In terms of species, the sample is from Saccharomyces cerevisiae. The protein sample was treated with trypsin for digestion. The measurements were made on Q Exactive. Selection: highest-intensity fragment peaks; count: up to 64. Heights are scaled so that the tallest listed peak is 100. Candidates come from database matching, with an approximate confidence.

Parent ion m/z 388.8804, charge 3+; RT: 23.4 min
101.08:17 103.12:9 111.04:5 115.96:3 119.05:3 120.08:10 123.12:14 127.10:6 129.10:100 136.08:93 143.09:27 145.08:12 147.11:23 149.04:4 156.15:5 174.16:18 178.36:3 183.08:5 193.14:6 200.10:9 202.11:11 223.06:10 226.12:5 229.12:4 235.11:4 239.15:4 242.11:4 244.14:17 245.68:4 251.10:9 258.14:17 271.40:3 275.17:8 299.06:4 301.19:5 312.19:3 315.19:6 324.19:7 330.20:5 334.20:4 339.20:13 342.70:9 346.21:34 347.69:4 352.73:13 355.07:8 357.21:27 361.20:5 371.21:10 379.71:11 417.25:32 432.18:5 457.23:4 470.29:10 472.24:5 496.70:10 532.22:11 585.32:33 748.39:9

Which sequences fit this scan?
KDLLDYAAQK [secure]

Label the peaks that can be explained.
{"y1 +K": 147.11, "y2 +Q": 275.17, "y3 +A": 346.21, "y4 +A": 417.25, "b3 +KDL": 357.21, "b4 +L": 470.29, "b5 +D": 585.32, "b6 +Y": 748.39, "y1-H2O": 129.10, "y2-NH3": 258.14, "b2-H2O": 226.12, "b3-H2O": 339.20, "int DLLD": 457.23, "imm Y": 136.08}

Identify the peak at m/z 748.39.
What appears at m/z 748.39 is b6, namely the first 6 residues (KDLLDY), charge 1+.

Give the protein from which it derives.
Argininosuccinate synthase (ARG1, P22768), residues 157 to 166.

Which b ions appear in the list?
b3, b4, b5 and b6.

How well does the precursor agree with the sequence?
The deviation from the calculated m/z of 388.8802 is +0.6 ppm.